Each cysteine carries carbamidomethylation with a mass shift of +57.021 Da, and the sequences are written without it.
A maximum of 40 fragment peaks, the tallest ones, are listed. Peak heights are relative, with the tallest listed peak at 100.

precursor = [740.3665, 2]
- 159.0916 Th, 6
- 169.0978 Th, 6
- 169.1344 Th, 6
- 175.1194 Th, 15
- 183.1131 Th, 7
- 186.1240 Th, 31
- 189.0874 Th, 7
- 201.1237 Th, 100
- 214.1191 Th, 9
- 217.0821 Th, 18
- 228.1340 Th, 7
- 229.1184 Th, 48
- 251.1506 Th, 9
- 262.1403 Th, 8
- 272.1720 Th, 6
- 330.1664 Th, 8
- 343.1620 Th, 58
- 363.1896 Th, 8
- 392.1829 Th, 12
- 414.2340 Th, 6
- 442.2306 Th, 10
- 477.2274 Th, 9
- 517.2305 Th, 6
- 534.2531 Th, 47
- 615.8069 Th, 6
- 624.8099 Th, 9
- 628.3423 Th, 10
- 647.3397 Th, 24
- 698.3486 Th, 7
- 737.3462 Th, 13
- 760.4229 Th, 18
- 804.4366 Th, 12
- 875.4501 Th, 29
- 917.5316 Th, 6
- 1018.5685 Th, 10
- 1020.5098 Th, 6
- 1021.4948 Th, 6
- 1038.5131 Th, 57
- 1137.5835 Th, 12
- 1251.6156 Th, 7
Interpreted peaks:
| m/z | ion |
|---|---|
| 262.1403 | y2 +DK |
| 363.1896 | y3 +T |
| 477.2274 | y4 +N |
| 534.2531 | y5 +G |
| 647.3397 | y6 +I |
| 760.4229 | y7 +L |
| 875.4501 | y8 +D |
| 1038.5131 | y9 +Y |
| 1137.5835 | y10 +V |
| 1251.6156 | y11 +N |
| 229.1184 | b2 +DL |
| 343.1620 | b3 +N |
| 442.2306 | b4 +V |
| 517.2305 | y5-NH3 |
| 1020.5098 | y9-H2O |
| 1021.4948 | y9-NH3 |
| 201.1237 | a2 |
| 414.2340 | a4 |
| 186.1240 | internal NV-CO |
| 189.0874 | internal TD-CO |
| 214.1191 | internal NV |
| 217.0821 | internal TD |
| 228.1340 | internal LN |
| 392.1829 | internal YDL |
Proposed peptides:
1. DLNVYDLIGNTDK (prob. 90%)
Modifications: none | Calculated mass: 1478.7253 Da | Backbone bonds with an ion: 10 of 12 | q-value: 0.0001 | Precursor neutral mass: 1478.718 Da | Order taken from the database: D1-L2, D12-K13

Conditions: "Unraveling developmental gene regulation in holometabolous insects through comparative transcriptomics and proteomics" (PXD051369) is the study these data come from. Sample from Bombyx mori. Sample details: material: whole animal; time: egg, freshly laid (white); stage: egg. The digest was prepared with trypsin. Instrument: Orbitrap Exploris 480 (fragmentation by HCD).